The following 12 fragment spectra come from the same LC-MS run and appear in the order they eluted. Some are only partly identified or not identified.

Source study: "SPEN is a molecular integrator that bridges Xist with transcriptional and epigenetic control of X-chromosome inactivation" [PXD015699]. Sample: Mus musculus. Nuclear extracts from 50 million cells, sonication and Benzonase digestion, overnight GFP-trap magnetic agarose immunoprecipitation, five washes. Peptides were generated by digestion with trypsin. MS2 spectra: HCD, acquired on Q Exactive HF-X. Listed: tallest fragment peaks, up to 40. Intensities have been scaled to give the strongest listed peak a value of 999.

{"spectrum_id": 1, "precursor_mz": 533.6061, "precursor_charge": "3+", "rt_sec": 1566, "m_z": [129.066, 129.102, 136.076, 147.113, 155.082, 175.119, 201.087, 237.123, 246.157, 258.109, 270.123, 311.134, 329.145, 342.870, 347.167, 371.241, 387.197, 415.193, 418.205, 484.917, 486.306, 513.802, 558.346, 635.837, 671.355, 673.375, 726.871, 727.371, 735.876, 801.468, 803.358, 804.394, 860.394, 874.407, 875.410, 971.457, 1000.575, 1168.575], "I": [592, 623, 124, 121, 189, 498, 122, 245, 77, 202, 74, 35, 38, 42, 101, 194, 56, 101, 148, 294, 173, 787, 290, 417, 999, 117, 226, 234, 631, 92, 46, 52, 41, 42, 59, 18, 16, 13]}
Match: GAEAEDWRQGKPVR (90%)
Chemical formula: C68H107N23O22; Monoisotopic mass: 1597.7961 Da; Precursor error: +0.2 ppm; Order taken from the database: G1-A2, E5-D6, W7-K11, P12-V13
Fragment annotation: 129.066 (b2); 175.119 (y1); 201.087 (internal AE); 258.109 (b3); 311.134 (b4-H2O); 329.145 (b4); 371.241 (y3); 513.802 (y8^2+); 635.837 (y10^2+); 671.355 (y11^2+); 726.871 (y12-H2O^2+); 727.371 (y12-NH3^2+); 735.876 (y12^2+)

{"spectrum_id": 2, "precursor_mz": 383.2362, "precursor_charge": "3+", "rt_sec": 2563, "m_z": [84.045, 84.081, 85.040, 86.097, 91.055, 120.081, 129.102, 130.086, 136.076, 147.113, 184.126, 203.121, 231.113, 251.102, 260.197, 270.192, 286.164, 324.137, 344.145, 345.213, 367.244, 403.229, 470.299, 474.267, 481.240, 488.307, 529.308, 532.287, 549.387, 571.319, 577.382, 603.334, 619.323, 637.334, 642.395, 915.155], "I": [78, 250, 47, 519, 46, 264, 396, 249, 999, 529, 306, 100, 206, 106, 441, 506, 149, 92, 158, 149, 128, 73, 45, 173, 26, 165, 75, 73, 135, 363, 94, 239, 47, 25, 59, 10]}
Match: RLPPLPAVER (99%)
Chemical formula: C52H90N16O13; Monoisotopic mass: 1146.6873 Da; Precursor error: -0.5 ppm; Order taken from the database: R1-L2, P4-L5, V8-R10
Fragment annotation: 84.045 (imm. E-H2O); 86.097 (imm. L/I); 184.126 (b3^2+); 270.192 (b2); 286.164 (y5^2+); 367.244 (b3); 403.229 (y3); 474.267 (y4); 549.387 (a5); 571.319 (y5); 577.382 (b5)

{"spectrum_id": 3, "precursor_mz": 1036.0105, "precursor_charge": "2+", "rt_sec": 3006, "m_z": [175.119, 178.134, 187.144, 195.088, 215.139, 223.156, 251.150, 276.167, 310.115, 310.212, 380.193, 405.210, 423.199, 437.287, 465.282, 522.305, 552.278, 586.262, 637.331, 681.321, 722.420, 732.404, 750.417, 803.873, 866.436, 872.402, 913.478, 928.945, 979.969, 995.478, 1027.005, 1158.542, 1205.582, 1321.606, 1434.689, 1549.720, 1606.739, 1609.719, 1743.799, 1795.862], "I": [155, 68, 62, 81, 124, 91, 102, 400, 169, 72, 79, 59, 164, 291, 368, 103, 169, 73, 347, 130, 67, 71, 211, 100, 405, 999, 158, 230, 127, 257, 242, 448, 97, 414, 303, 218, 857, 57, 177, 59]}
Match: LTIHGDLYYEGKEFETR (99%)
Chemical formula: C94H139N23O30; Monoisotopic mass: 2070.0058 Da; Precursor error: +0.3 ppm; Order taken from the database: L1-T2, G11-K12
Fragment annotation: 175.119 (y1); 187.144 (a2); 195.088 (internal HG); 215.139 (b2); 223.156 (internal IH-CO); 251.150 (internal IH); 276.167 (y2); 310.115 (internal HGD); 310.212 (b3-H2O); 405.210 (y3); 423.199 (internal IHGD); 437.287 (a4); 465.282 (b4); 522.305 (b5); 552.278 (y4); 637.331 (b6); 681.321 (y5); 722.420 (a7); 732.404 (b7-H2O); 750.417 (b7); 803.873 (y13^2+); 866.436 (y7); 872.402 (y14^2+); 913.478 (b8); 928.945 (y15^2+); 995.478 (y8); 1027.005 (prec-H2O^2+); 1158.542 (y9); 1205.582 (b10); 1321.606 (y10); 1434.689 (y11); 1549.720 (y12); 1606.739 (y13); 1743.799 (y14); 1795.862 (b15)

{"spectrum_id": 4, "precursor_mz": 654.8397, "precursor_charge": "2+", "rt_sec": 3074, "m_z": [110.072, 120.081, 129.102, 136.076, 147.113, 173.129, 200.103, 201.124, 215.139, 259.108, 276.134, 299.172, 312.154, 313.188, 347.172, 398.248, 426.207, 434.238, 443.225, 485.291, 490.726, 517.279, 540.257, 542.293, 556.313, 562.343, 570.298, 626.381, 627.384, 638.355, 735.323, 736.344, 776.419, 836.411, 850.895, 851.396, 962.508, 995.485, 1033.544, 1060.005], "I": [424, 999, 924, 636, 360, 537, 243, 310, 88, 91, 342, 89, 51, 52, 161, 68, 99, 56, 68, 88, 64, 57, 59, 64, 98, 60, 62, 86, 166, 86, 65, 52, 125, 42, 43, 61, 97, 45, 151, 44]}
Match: FQAWVDKWTK (99%)
Chemical formula: C64H89N15O15; Monoisotopic mass: 1307.6663 Da; Precursor error: -1.1 ppm; Order taken from the database: F1-Q2, V5-D6, W8-T9
Fragment annotation: 120.081 (imm. F); 129.102 (y1-H2O); 147.113 (y1); 259.108 (b2-NH3); 276.134 (b2); 347.172 (b3); 434.238 (y3); 517.279 (y8^2+); 562.343 (y4); 776.419 (y6); 962.508 (y7); 1033.544 (y8)

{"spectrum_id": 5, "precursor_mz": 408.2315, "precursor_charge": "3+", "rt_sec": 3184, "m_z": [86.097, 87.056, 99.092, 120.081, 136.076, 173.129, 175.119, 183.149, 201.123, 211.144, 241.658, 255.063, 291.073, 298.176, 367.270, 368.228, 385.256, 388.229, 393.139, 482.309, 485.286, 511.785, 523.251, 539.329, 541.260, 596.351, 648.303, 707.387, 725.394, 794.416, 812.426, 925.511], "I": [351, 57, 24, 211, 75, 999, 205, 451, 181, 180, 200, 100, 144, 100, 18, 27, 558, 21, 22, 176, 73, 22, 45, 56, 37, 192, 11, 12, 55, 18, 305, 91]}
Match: SLPLSEGGPPLR (99%)
Chemical formula: C54H91N15O17; Monoisotopic mass: 1221.6717 Da; Precursor error: +0.8 ppm; Order taken from the database: S1-L2, P10-L11
Fragment annotation: 86.097 (imm. L/I); 173.129 (a2); 175.119 (y1); 183.149 (internal LP-CO); 201.123 (b2); 211.144 (internal LP); 241.658 (y4^2+); 298.176 (b3); 368.228 (y3-NH3); 385.256 (y3); 482.309 (y4); 511.785 (y10^2+); 539.329 (y5); 541.260 (internal PLSEGG); 596.351 (y6); 707.387 (y7-H2O); 725.394 (y7); 794.416 (y8-H2O); 812.426 (y8); 925.511 (y9)

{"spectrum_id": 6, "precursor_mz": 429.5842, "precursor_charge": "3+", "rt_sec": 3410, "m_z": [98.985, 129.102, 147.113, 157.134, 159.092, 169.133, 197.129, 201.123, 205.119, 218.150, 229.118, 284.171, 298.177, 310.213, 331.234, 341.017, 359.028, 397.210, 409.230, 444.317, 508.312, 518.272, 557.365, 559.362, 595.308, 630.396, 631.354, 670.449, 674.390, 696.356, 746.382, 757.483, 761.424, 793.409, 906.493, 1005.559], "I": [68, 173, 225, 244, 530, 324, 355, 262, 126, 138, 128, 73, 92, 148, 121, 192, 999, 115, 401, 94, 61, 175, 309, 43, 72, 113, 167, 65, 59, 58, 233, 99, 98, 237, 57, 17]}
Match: LAPVLPTWPHR (99%)
Chemical formula: C62H95N17O13; Monoisotopic mass: 1285.7295 Da; Precursor error: +1.0 ppm; Order taken from the database: L1-P3, P9-R11
Fragment annotation: 157.134 (a2); 159.092 (imm. W); 205.119 (y3^2+); 310.213 (internal PVL); 397.210 (y6^2+); 409.230 (y3); 508.312 (internal PVLPT); 595.308 (y4); 696.356 (y5); 793.409 (y6); 906.493 (y7); 1005.559 (y8)

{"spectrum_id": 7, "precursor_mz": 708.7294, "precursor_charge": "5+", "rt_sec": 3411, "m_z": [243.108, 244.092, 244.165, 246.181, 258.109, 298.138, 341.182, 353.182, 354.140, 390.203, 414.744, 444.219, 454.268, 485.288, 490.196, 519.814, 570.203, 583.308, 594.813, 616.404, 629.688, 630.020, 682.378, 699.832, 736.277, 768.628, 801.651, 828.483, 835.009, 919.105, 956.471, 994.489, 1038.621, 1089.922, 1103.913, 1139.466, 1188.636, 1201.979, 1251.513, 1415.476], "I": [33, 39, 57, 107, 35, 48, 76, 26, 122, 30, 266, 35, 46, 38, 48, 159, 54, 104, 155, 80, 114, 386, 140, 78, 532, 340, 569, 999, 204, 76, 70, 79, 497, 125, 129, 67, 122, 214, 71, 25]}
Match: SHETDGGSAHGDEEDDGPHFEPVVPLPDKIEVK (90%)
Chemical formula: C152H227N41O57; Monoisotopic mass: 3538.6124 Da; Precursor error: -0.5 ppm; Order taken from the database: S1-E3, T4-H10, G11-E21, P25-L26, P27-D28, K29-E31, V32-K33
Fragment annotation: 246.181 (y2); 341.182 (internal PDK); 354.140 (b3); 414.744 (y7^2+); 454.268 (internal LPDK); 490.196 (b10^2+); 519.814 (y9^2+); 583.308 (internal PDKIE); 616.404 (y5); 682.378 (internal PDKIEV); 736.277 (b21^3+); 768.628 (b22^3+); 801.651 (b23^3+); 828.483 (y7); 1038.621 (y9); 1103.913 (b21^2+); 1201.979 (b23^2+); 1251.513 (b24^2+)

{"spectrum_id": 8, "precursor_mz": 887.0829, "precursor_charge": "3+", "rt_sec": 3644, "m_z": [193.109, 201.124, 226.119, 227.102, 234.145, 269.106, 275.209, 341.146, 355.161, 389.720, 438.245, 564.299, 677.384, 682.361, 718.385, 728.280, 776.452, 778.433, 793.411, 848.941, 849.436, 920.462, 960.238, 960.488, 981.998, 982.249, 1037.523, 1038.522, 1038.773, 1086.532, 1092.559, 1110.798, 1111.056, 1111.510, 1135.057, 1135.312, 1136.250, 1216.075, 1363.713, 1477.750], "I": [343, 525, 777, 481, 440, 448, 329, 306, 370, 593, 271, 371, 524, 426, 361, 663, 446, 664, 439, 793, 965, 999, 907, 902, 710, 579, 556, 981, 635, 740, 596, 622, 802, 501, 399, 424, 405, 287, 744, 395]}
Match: VEPQEGSDNPENPDDFLVLSKDSK (90%)
Chemical formula: C113H175N29O45; Monoisotopic mass: 2658.2297 Da; Precursor error: -1.1 ppm; Order taken from the database: V1-E2, P3-E11, P13-L17, S20-D22, S23-K24
Fragment annotation: 201.124 (a2); 234.145 (y2); 564.299 (y5); 677.384 (y6); 682.361 (y12^2+); 776.452 (y7); 1216.075 (y22^2+); 1363.713 (y12); 1477.750 (y13)

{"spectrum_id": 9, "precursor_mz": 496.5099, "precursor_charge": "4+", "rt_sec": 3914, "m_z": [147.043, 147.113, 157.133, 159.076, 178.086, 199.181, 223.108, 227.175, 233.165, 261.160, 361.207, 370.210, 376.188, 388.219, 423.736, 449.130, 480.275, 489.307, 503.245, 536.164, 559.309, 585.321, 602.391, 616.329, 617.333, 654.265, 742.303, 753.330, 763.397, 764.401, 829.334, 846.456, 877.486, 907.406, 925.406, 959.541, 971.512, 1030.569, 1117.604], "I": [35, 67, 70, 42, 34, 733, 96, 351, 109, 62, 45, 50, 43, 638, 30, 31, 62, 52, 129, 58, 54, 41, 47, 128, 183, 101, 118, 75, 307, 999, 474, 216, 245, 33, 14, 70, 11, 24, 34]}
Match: VDGHSWALSAIDELKVDK (90%)
Chemical formula: C88H139N23O29; Monoisotopic mass: 1982.0109 Da; Precursor error: -0.2 ppm; Order taken from the database: V1-A7, D12-E13, V16-D17
Fragment annotation: 147.113 (y1); 361.207 (y3); 423.736 (y7^2+); 480.275 (y8^2+); 489.307 (y4); 559.309 (y10^2+); 602.391 (y5); 753.330 (b7); 846.456 (y7); 959.541 (y8); 1030.569 (y9); 1117.604 (y10)

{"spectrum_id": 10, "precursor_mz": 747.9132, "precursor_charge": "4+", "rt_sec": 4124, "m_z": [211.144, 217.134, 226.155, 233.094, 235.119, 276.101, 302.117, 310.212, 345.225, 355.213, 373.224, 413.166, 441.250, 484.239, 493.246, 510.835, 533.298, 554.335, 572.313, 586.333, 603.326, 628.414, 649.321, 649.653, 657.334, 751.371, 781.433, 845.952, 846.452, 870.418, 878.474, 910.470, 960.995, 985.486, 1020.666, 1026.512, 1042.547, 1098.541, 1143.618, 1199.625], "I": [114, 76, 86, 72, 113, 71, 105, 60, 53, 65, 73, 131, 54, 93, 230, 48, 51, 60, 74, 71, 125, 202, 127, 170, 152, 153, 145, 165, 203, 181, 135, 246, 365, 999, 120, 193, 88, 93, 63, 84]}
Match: KPFPLVKPLPGEEPLFTIPHTQEAFR (60%)
Fragment annotation: 226.155 (b2); 310.212 (internal PLV); 345.225 (a3); 355.213 (b3-H2O); 373.224 (b3); 413.166 (internal PGEE); 484.239 (y8-H2O^2+); 493.246 (y8^2+); 510.835 (b9^2+); 554.335 (internal PFPLV); 751.371 (y6); 870.418 (y7-H2O); 985.486 (y8); 1020.666 (b9); 1199.625 (y10)

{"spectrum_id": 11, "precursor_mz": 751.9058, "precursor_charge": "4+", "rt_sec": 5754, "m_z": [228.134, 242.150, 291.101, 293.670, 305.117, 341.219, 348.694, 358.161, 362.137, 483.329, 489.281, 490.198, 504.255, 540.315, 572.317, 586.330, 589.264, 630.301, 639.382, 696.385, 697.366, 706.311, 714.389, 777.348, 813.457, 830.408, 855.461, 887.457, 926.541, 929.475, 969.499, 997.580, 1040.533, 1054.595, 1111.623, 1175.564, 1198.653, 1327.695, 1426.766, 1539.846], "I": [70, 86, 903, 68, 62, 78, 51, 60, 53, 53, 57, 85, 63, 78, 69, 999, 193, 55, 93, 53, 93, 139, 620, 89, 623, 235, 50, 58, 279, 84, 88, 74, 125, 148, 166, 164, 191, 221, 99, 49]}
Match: LQKLPFYDLLDELIKPTSLASDNSQR (90%)
Chemical formula: C135H218N34O43; Monoisotopic mass: 3003.5917 Da; Precursor error: +0.8 ppm; Order taken from the database: L1-Q2, K3-L4, P5-L10, D11-K15, P16-L19, S21-D22, N23-R26
Fragment annotation: 242.150 (b2); 483.329 (b4); 504.255 (y4); 706.311 (y6); 777.348 (y7); 887.457 (y16^2+); 1175.564 (y11)

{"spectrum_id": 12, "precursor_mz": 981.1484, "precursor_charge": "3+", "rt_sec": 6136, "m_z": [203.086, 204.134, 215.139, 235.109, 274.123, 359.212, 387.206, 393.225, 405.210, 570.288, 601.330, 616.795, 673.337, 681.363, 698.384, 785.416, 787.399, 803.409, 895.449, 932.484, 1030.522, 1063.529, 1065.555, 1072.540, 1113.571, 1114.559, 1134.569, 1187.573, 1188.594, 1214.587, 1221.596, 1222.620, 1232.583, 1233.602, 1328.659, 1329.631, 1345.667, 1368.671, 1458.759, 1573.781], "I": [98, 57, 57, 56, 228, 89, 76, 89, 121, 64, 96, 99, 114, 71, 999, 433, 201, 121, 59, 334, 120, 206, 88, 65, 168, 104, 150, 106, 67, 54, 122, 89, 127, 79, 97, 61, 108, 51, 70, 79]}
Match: MAAIGTDKELSDLLDFSAMFSPPVNSGK (99%)
Chemical formula: C129H205N31O43S2; Monoisotopic mass: 2940.4249 Da; Precursor error: -0.5 ppm; Order taken from the database: M1-A2, G5-L10, S11-D12, P23-V24, N25-S26, G27-K28
Fragment annotation: 203.086 (b2); 204.134 (y2); 235.109 (internal FS); 274.123 (b3); 359.212 (a4); 387.206 (b4); 405.210 (y4); 601.330 (y6); 616.795 (b12^2+); 673.337 (b13^2+); 681.363 (y7-NH3); 698.384 (y7); 785.416 (y8); 787.399 (b15^2+); 932.484 (y9); 1030.522 (b10); 1063.529 (y10); 1134.569 (y11); 1221.596 (y12); 1232.583 (b12); 1345.667 (b13); 1368.671 (y13); 1458.759 (b14); 1573.781 (b15)